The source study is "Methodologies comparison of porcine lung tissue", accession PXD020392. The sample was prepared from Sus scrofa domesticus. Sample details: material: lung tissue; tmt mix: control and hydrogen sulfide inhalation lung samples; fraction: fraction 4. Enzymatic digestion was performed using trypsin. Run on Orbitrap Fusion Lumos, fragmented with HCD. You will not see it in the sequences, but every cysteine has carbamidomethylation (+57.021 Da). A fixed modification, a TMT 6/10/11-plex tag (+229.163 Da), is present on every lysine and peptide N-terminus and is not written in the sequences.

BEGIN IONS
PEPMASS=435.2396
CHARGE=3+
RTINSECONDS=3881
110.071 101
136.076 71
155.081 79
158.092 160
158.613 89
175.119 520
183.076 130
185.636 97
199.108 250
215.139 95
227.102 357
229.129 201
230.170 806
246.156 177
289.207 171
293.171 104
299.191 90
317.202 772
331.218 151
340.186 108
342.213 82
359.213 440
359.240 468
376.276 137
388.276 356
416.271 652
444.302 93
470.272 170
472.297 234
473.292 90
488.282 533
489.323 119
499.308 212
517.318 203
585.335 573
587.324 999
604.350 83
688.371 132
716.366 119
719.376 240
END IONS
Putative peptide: SVTSDPELAR
Confidence: high, 99%
PTMs: only the fixed ones | Molecular formula: C52[13C]4H95N14[15N]O20 | Theoretical neutral mass: 1302.6982 Da | Precursor mass error: -1.0 ppm | Share of listed intensity explained: 70% | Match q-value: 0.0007 | Observed mass: 1302.697 Da | Stretches of unproven order: none
Explained peaks: cleaved tag at 230.170, b1 at 317.202, b2 at 416.271, y5 at 585.335, y4 at 488.282, y1 at 175.119, y3 at 359.240, internal PE at 227.102, a2 at 388.276, internal PE-CO at 199.108, b5 at 719.376, b3-H2O at 499.308, b3 at 517.318, y2-NH3 at 229.129, y2 at 246.156, a1 at 289.207, y4-H2O at 470.272, y1-NH3 at 158.092, a3 at 489.323, internal PEL at 340.186, y5^2+ at 293.171, b4 at 604.350, y3-NH3 at 342.213